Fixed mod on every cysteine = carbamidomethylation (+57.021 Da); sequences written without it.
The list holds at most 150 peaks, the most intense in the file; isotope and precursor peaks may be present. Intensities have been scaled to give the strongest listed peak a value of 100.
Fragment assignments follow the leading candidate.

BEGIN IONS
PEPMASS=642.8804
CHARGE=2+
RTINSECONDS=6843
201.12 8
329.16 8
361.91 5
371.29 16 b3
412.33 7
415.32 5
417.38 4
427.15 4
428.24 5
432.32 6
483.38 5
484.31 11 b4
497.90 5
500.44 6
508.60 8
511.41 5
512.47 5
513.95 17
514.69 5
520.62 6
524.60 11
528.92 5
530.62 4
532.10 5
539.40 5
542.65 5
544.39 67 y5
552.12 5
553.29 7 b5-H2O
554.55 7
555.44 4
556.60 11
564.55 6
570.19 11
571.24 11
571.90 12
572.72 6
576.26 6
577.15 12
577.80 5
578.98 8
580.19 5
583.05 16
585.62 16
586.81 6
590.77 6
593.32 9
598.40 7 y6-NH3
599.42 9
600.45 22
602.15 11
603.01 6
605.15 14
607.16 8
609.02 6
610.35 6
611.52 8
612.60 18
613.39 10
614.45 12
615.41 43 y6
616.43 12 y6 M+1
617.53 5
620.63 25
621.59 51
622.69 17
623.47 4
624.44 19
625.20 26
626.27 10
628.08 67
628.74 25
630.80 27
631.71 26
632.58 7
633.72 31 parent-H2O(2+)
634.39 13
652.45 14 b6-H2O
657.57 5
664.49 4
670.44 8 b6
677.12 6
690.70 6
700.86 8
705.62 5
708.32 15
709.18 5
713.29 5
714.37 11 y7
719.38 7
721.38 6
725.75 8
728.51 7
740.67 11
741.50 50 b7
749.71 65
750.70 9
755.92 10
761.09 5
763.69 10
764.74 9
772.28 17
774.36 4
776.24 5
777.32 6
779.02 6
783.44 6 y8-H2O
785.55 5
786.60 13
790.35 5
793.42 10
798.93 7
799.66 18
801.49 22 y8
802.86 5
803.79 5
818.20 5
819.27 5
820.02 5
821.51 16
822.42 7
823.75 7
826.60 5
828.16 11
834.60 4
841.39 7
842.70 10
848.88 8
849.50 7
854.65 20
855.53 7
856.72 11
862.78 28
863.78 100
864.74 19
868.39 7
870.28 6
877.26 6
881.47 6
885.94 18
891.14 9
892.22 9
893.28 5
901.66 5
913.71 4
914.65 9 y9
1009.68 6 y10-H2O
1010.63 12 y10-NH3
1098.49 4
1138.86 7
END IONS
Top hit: [+43.0058]-TLILSVAPSNVK - 85%
Calculated monoisotopic mass: 1283.7449 Da
Precursor mass error: +1.0 ppm
Share of listed intensity explained: 19%
Protein's organism: Bacillus subtilis
Measured neutral mass: 1283.746 Da
Order not shown by the fragments: T1-I3, P8-K12

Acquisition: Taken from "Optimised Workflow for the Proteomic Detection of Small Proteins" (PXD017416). Source species: Bacillus subtilis subsp. subtilis str. 168. Experimental condition: strain: 168 trp+; material: cells; extract: Lys-C digest; method: LTQ Orbitrap Elite, CID. Dissociation method: CID. Fragment m/z values are accurate only to about 0.5.